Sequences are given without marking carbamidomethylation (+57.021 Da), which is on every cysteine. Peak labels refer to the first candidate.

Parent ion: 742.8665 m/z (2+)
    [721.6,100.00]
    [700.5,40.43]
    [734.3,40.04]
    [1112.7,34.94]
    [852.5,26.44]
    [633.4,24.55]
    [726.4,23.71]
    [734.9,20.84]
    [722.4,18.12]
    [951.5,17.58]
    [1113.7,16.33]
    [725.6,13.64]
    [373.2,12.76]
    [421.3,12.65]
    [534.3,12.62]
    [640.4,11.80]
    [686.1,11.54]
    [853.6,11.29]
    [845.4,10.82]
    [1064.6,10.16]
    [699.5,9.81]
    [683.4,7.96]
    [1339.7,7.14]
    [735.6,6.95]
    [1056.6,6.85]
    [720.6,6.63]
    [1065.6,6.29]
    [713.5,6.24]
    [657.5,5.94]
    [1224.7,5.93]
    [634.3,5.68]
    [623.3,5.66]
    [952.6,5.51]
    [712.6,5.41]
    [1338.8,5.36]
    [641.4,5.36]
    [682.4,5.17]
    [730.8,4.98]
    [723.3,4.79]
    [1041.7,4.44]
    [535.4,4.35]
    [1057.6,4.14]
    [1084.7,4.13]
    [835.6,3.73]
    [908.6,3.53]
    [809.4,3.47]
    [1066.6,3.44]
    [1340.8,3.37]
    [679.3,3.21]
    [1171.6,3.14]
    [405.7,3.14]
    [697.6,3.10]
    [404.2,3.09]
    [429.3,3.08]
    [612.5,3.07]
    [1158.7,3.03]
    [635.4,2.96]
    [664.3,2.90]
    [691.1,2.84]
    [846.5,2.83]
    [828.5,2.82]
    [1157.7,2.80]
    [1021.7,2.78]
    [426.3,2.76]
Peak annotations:
y3 +CNK: 421.3
y4 +L: 534.3
y5 +V: 633.4
y7 +PD: 845.4
y9 +PN: 1056.6
y10 +T: 1157.7
y11++ +R: 657.5
y12++ +G: 686.1
b4: 429.3
b6 +PN: 640.4
b8 +PD: 852.5
b9 +V: 951.5
b10 +L: 1064.6
b11 +C: 1224.7
b12 +N: 1338.8
y3-NH3: 404.2
y7-NH3: 828.5
parent-H2O++: 734.3
y4 M+1: 535.4
y5 M+1: 634.3
b6 M+1: 641.4
y7 M+1: 846.5
b8 M+1: 853.6
b9 M+1: 952.6
y9 M+1: 1057.6
b10 M+1: 1065.6
Plausible peptides:
- [Carbamyl]-AGRTPNPDVLCNK (confidence 75%)

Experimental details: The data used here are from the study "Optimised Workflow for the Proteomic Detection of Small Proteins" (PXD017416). This sample is of Bacillus subtilis subsp. subtilis str. 168 origin. Recorded for this sample: strain: 168 trp+; material: cells; extract: Lys-C digest; method: LTQ Orbitrap Elite, CID. Frag. method: CID. Fragment tolerance: 0.5 m/z.